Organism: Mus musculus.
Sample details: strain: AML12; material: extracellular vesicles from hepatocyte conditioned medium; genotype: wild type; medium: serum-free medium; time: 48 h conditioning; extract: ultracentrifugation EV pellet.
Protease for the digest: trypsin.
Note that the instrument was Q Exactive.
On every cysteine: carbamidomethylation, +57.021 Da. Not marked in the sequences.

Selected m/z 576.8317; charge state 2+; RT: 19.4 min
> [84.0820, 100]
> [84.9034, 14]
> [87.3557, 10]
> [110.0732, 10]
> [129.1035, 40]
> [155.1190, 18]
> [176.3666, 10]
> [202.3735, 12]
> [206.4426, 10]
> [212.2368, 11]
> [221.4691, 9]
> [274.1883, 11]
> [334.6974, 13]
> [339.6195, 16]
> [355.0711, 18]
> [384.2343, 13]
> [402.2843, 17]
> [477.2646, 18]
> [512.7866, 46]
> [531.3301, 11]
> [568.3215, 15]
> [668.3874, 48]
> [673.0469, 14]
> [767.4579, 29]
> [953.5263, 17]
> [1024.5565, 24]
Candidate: KAADVHEVRK
How sure: almost certain, 99%
Molecular formula: C49H85N17O15; Error: +6.7 ppm; Matched intensity: 73%; From protein: Pyruvate kinase PKM (Pkm, P52480); Protein positions: 247-256; Protein's organism: Mus musculus; Measured neutral mass: 1151.649 Da
Peak labels:
> [84.0820, 100] immonium K-NH3
> [84.9034, 14] n/a
> [87.3557, 10] n/a
> [110.0732, 10] immonium H
> [129.1035, 40] y(1)-H2O
> [155.1190, 18] n/a
> [176.3666, 10] n/a
> [202.3735, 12] n/a
> [206.4426, 10] n/a
> [212.2368, 11] n/a
> [221.4691, 9] n/a
> [274.1883, 11] n/a
> [334.6974, 13] y(5) 2+
> [339.6195, 16] n/a
> [355.0711, 18] n/a
> [384.2343, 13] y(6) 2+
> [402.2843, 17] y(3)
> [477.2646, 18] y(8) 2+
> [512.7866, 46] y(9) 2+
> [531.3301, 11] y(4)
> [568.3215, 15] p-NH3 2+
> [668.3874, 48] y(5)
> [673.0469, 14] n/a
> [767.4579, 29] y(6)
> [953.5263, 17] y(8)
> [1024.5565, 24] y(9)